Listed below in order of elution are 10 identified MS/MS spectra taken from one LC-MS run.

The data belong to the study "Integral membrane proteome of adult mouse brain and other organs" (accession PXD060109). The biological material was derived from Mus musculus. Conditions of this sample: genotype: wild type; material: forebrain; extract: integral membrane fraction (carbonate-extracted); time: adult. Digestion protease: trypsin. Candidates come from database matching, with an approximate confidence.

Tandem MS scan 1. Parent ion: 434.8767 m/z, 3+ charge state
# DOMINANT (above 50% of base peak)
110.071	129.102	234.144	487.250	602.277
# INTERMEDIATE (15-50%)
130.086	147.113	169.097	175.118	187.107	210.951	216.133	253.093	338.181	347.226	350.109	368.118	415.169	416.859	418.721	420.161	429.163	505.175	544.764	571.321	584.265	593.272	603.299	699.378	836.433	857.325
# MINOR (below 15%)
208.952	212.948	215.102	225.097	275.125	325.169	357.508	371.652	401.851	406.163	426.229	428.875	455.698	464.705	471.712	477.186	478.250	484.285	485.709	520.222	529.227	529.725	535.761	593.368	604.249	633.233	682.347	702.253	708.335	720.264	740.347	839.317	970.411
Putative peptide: VDDHHQSHLSK, probability 99%
Molecular formula: C54H83N19O19; Theoretical neutral mass: 1301.6113 Da; Protein match: Disks large-associated protein 2 (Dlgap2, Q8BJ42); Protein positions: 266-276; Protein's organism: Mus musculus
Peak annotations: y1 +K = 147.113 | y2 +S = 234.144 | y3 +L = 347.226 | y4 +H = 484.285 | y5 +S = 571.321 | y6 +Q = 699.378 | y7 +H = 836.433 | y7++ = 418.721 | y8++ +H = 487.250 | y8+++ = 325.169 | y9++ +D = 544.764 | y10++ +D = 602.277 | y10+++ = 401.851 | b2 +VD = 215.102 | b5 +DHH = 604.249 | y1-H2O = 129.102 | y1-NH3 = 130.086 | y2-H2O = 216.133 | y6-NH3 = 682.347 | y8-H2O++ = 478.250 | y9-H2O++ = 535.761 | y10-H2O++ = 593.272 | a2 = 187.107 | precursor-H2O+++ = 428.875 | internal SH = 225.097 | internal DH = 253.093 | internal HH = 275.125 | internal SHL = 338.181 | internal DDH = 368.118 | internal DDHH = 505.175 | immonium H = 110.071

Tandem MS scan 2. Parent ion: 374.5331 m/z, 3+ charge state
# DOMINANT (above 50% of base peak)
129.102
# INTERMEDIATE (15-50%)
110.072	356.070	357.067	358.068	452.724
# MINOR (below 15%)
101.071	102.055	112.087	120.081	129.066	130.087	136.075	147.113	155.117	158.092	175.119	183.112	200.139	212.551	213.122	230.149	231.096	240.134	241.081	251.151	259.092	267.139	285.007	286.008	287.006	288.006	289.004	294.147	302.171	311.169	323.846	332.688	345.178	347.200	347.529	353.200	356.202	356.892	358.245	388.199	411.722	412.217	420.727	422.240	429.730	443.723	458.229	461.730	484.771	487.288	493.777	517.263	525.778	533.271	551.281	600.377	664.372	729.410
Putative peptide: AKEELEKM(ox)K, probability 99%
Molecular formula: C47H84N12O17S; Theoretical neutral mass: 1120.5798 Da; Protein match: MICOS complex subunit Mic60 (Immt, Q8CAQ8); Protein positions: 297-305; Protein's organism: Mus musculus
Peak annotations: y1 +K = 147.113 | y2 +M(ox) = 294.147 | y3 +K = 422.240 | y4 +E = 551.281 | y5 +L = 664.372 | y5++ = 332.688 | y7++ +EE = 461.730 | y8++ +K = 525.778 | b2 +AK = 200.139 | b4 +EE = 458.229 | y1-H2O = 129.102 | y1-NH3 = 130.087 | y2-CH4SO = 230.149 | y3-CH4SO = 358.245 | y4-CH4SO = 487.288 | y4-H2O = 533.271 | y4-H2O++ = 267.139 | y6-CH4SO = 729.410 | y6-H2O++ = 388.199 | y7-CH4SO++ = 429.730 | y7-H2O++ = 452.724 | y8-CH4SO++ = 493.777 | y8-NH3++ = 517.263 | b2-NH3 = 183.112 | b3-H2O = 311.169 | precursor-CH4SO+++ = 353.200 | immonium E = 102.055

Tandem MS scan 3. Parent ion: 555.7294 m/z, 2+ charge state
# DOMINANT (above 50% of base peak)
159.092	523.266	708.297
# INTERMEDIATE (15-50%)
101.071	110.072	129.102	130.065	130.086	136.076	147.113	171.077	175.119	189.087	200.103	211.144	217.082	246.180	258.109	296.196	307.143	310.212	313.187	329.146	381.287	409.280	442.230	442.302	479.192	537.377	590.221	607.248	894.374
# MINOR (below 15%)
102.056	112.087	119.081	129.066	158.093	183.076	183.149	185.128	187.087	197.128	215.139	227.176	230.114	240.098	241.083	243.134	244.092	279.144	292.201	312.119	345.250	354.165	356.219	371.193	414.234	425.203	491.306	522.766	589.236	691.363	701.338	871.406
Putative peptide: TDWTQGDC(cam)K, probability 99%
Molecular formula: C45H67N13O18S; Theoretical neutral mass: 1109.4448 Da; Protein match: Zinc transporter ZIP12 (Slc39a12, Q5FWH7); Protein positions: 77-85; Protein's organism: Mus musculus
Peak annotations: y1 +K = 147.113 | y2 +C(cam) = 307.143 | y4 +GD = 479.192 | y4++ = 240.098 | y5 +Q = 607.248 | y6 +T = 708.297 | y7 +W = 894.374 | b2 +TD = 217.082 | y1-H2O = 129.102 | y1-NH3 = 130.086 | y5-H2O = 589.236 | y5-NH3 = 590.221 | a2 = 189.087 | immonium Q = 101.071 | immonium W = 159.092

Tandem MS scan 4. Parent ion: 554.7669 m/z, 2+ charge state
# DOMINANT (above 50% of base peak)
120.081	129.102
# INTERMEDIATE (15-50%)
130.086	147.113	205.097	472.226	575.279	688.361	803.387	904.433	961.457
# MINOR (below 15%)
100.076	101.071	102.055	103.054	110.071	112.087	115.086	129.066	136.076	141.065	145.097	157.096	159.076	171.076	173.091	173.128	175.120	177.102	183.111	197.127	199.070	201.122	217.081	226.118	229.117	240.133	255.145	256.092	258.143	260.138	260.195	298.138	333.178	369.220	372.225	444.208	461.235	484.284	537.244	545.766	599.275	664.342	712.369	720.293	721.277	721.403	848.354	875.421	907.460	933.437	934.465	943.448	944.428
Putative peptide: FGTDLNQGEK, probability 99%
Molecular formula: C47H73N13O18; Theoretical neutral mass: 1107.5197 Da; Protein match: Striatin-4 (Strn4, P58404); Protein positions: 137-146; Protein's organism: Mus musculus
Peak annotations: y1 +K = 147.113 | y3 +GE = 333.178 | y4 +Q = 461.235 | y5 +N = 575.279 | y6 +L = 688.361 | y7 +D = 803.387 | y8 +T = 904.433 | y9 +G = 961.457 | b2 +FG = 205.097 | y1-H2O = 129.102 | y1-NH3 = 130.086 | y2-H2O = 258.143 | y4-NH3 = 444.208 | y9-H2O = 943.448 | y9-H2O++ = 472.226 | a2 = 177.102 | precursor-H2O++ = 545.766 | internal GT-H2O = 141.065 | internal GT = 159.076 | internal TD-H2O = 199.070 | internal DL-CO = 201.122 | internal TD = 217.081 | internal DL = 229.117 | immonium Q = 101.071 | immonium E = 102.055 | immonium F = 120.081

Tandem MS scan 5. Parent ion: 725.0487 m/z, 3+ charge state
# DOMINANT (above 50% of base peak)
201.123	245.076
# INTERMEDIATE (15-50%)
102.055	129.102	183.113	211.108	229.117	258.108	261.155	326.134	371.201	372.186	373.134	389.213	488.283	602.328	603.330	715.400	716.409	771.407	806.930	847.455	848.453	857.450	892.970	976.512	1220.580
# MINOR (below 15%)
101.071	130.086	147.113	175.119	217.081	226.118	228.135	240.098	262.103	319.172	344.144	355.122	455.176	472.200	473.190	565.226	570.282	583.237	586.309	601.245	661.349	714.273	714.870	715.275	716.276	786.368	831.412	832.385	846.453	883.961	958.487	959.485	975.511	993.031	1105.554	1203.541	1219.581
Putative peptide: TSSIATALNTSGAGGSRPAQAVR, probability 90%
Molecular formula: C88H153N31O33; Theoretical neutral mass: 2172.1247 Da; Protein match: Misshapen-like kinase 1 (Mink1, Q9JM52); Protein positions: 675-697; Protein's organism: Mus musculus
Peak annotations: y1 +R = 175.119 | y15++ = 714.870 | y16++ +L = 771.407 | y17++ +A = 806.930 | y18++ +T = 857.450 | y19++ +A = 892.970 | y21++ +SI = 993.031 | y18-H2O++ = 848.453 | y19-H2O++ = 883.961 | b3-H2O = 258.108 | immonium Q = 101.071
Probable second peptide in the scan: EVDEQMLNVQNK, charge 2, m/z 723.85; its peaks: y1 = 147.113 | b2 = 229.117 | y2 = 261.155 | b3 = 344.144 | y3 = 389.213 | b4 = 473.190 | y4 = 488.283 | b5 = 601.245 | y5 = 602.328 | y7 = 846.453

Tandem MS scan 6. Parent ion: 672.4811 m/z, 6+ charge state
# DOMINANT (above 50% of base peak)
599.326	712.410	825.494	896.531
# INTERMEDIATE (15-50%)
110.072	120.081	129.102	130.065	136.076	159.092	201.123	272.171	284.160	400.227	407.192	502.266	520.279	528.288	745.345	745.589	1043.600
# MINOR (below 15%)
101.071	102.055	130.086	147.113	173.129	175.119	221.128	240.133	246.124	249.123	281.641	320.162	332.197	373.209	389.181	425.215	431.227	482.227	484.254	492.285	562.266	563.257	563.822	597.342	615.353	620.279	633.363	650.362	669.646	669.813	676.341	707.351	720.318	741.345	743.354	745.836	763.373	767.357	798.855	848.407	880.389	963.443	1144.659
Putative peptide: QSQVHLSWSPAEDHNSPIEKYDIEFEDKEM(ox)APEK, probability 90%
Molecular formula: C176H261N45O62S; Theoretical neutral mass: 4028.8374 Da; Protein match: Neural cell adhesion molecule L1 (L1cam, P11627); Protein positions: 627-660; Protein's organism: Mus musculus
Peak annotations: y1 +K = 147.113 | y3 +PE = 373.209 | y6 +EM(ox)A = 720.318 | y7 +K = 848.407 | y8 +D = 963.443 | y8++ = 482.227 | y10++ +FE = 620.279 | y12++ +IE = 741.345 | y13++ +D = 798.855 | y14++ +Y = 880.389 | y1-H2O = 129.102 | y1-NH3 = 130.086 | b4-H2O = 425.215 | b5-H2O = 562.266 | b5-NH3 = 563.257 | b5-H2O++ = 281.641 | b6-NH3 = 676.341 | b7-NH3 = 763.373 | a1 = 101.071 | precursor-NH3^6 = 669.646 | internal KYD = 407.192 | immonium E = 102.055 | immonium H = 110.072 | immonium F = 120.081 | immonium Y = 136.076 | immonium W = 159.092 | precursor-NH3^6 13C = 669.813
Probable second peptide in the scan: LSTFAILAQQPR, charge 2, m/z 672.89; its peaks: y1 = 175.119 | b2 = 201.123 | y2 = 272.171 | y3 = 400.227 | b5 = 520.279 | y4 = 528.288 | y5 = 599.326 | b6 = 633.363 | y6 = 712.410 | y7 = 825.494 | y8 = 896.531 | y9 = 1043.600

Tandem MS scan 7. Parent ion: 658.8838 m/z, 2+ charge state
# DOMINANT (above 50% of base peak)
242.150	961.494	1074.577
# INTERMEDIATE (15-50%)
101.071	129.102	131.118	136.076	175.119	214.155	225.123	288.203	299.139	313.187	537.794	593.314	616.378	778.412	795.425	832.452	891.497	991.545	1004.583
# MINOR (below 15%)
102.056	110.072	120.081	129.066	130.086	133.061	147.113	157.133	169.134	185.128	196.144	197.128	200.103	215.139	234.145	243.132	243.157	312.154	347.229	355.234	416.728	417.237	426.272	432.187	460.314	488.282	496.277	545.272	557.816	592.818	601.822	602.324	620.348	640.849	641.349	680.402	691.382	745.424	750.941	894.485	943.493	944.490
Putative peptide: LAQILSAC(cam)ILSK, probability 99%
Molecular formula: C58H105N15O17S; Theoretical neutral mass: 1315.7534 Da; Protein match: Protein-serine O-palmitoleoyltransferase porcupine (Porcn, Q9JJJ7); Protein positions: 368-379; Protein's organism: Mus musculus
Peak annotations: y1 +K = 147.113 | y2 +S = 234.145 | y3 +L = 347.229 | y4 +I = 460.314 | y5 +C(cam) = 620.348 | y6 +A = 691.382 | y7 +S = 778.412 | y8 +L = 891.497 | y9 +I = 1004.583 | b2 +LA = 185.128 | b3 +Q = 313.187 | b4 +I = 426.272 | y1-H2O = 129.102 | y1-NH3 = 130.086 | y10-H2O++ = 557.816 | b7-NH3 = 680.402 | a2 = 157.133 | internal QIL = 355.234 | immonium Q = 101.071

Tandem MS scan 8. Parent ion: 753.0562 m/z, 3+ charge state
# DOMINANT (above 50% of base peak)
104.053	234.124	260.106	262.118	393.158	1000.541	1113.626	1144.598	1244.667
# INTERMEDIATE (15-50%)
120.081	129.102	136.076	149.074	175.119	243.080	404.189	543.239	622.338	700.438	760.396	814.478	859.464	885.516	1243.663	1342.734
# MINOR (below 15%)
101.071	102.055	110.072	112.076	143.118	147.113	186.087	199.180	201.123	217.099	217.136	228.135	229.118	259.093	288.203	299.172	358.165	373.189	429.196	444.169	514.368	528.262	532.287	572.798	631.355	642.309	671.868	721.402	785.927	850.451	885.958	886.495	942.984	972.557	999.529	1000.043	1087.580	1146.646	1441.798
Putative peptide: MQINAEEVVVGDLVEVKGGDR, probability 99%
Molecular formula: C95H161N27O34S; Theoretical neutral mass: 2256.1420 Da; Protein match: Sodium/potassium-transporting ATPase subunit alpha-2 (Atp1a2, Q6PIE5); Protein positions: 176-196; Protein's organism: Mus musculus
Peak annotations: y1 +R = 175.119 | y4 +GGD = 404.189 | y5 +K = 532.287 | y6 +V = 631.355 | y7 +E = 760.396 | y8 +V = 859.464 | y9 +L = 972.557 | y10 +D = 1087.580 | y11 +G = 1144.598 | y11++ = 572.798 | y12 +V = 1243.663 | y12++ = 622.338 | y13 +V = 1342.734 | y13++ = 671.868 | y14 +V = 1441.798 | y14++ = 721.402 | y15++ +E = 785.927 | y16++ +E = 850.451 | y17++ +A = 885.958 | y18++ +N = 942.984 | y19++ +I = 999.529 | b2 +MQ = 260.106 | b3 +I = 373.189 | b2-NH3 = 243.080 | internal INA = 299.172 | internal AEEV = 429.196 | internal NAEE = 444.169 | immonium Q = 101.071 | immonium E = 102.055 | immonium M = 104.053

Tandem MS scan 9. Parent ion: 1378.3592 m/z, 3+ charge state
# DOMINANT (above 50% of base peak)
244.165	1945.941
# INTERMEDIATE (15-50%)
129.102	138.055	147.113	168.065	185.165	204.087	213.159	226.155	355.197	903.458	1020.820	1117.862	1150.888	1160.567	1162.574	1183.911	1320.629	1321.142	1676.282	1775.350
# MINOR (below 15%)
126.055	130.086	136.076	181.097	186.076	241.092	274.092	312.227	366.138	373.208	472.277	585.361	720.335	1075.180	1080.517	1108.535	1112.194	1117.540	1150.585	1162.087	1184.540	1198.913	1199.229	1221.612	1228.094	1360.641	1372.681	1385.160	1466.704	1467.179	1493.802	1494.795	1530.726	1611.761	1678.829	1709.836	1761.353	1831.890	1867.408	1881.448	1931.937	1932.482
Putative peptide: VLVLDDTNHERERLDQLFEMADQYQYQVVLVEPK, probability 90%
Molecular formula: C183H286N48O59S; Theoretical neutral mass: 4132.0575 Da; Protein match: 2',3'-cyclic-nucleotide 3'-phosphodiesterase (Cnp, P16330); Protein positions: 117-150; Protein's organism: Mus musculus
Peak annotations: y1 +K = 147.113 | y2 +P = 244.165 | y3 +E = 373.208 | y4 +V = 472.277 | y5 +L = 585.361 | y12 = 1493.802 | b2 +VL = 213.159 | b3 +V = 312.227 | b15++ = 903.458 | b19++ = 1162.087 | b22++ +MAD = 1320.629 | b26++ = 1611.761 | y1-H2O = 129.102 | y1-NH3 = 130.086 | y2-H2O = 226.155 | y3-H2O = 355.197 | a2 = 185.165 | precursor-NH3+++ = 1372.681 | immonium Y = 136.076 | b22++ 13C = 1321.142 | y12 13C = 1494.795

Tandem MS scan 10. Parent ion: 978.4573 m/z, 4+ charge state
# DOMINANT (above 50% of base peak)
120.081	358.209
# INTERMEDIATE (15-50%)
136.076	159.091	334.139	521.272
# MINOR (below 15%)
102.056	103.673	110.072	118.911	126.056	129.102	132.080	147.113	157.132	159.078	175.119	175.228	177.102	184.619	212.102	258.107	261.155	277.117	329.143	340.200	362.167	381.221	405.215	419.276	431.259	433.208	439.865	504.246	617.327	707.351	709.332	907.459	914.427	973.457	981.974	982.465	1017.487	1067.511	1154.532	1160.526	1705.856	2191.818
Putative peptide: ADFVALLDQFGNHYIQEAVYGFEESC(cam)SIWYPNK, probability 90%
Molecular formula: C181H252N42O54S; Theoretical neutral mass: 3909.7985 Da; Protein match: Astrotactin-1 (Astn1, Q61137); Protein positions: 851-883; Protein's organism: Mus musculus
Peak annotations: y1 +K = 147.113 | y2 +N = 261.155 | y3 +P = 358.209 | y4 +Y = 521.272 | y5 +W = 707.351 | y7 +SI = 907.459 | y8 +C(cam) = 1067.511 | y9 +S = 1154.532 | y19++ = 1160.526 | b3 +ADF = 334.139 | b4 +V = 433.208 | b5 +A = 504.246 | b6 +L = 617.327 | y1-H2O = 129.102 | y3-H2O = 340.200 | a2 = 159.078 | a4 = 405.215 | internal PN = 212.102 | internal QE = 258.107 | internal FE = 277.117 | internal QEA = 329.143 | immonium E = 102.056 | immonium H = 110.072 | immonium F = 120.081 | immonium Y = 136.076 | immonium W = 159.091